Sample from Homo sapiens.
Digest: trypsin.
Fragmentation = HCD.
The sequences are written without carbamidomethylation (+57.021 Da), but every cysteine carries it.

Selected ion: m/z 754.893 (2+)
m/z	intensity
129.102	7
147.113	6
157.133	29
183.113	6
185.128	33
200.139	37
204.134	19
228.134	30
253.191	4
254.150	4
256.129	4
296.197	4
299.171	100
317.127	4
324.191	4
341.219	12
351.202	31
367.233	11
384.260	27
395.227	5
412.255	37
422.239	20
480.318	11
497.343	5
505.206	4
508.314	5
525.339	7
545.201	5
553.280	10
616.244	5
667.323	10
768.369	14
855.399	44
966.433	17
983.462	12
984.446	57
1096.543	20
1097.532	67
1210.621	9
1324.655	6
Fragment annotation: 299.171 [b3], 1097.532 [y10], 984.446 [y9], 855.399 [y8], 412.255 [b4], 200.139 [internal-LN-CO], 185.128 [b2], 351.202 [y3], 228.134 [internal-LN], 157.133 [a2], 384.260 [a4], 422.239 [y4], 204.134 [y2], 966.433 [y9-H2O], 768.369 [y7], 341.219 [internal-LNI], 553.280 [y5], 667.323 [y6], 1210.621 [y11], 525.339 [b5], 129.102 [y1-H2O], 1324.655 [y12], 147.113 [y1], 497.343 [a5], 508.314 [b5-NH3], 395.227 [b4-NH3], 317.127 [internal-NMA]
Putative IDs:
  ALNILQ[Deamidated]STNMAFGK 99%
Mods: deamidation on Q6; Chemical formula: C66H109N17O21S; Theoretical neutral mass: 1507.7705 Da; Protein's organism: Homo sapiens; Order taken from the database: A1-L2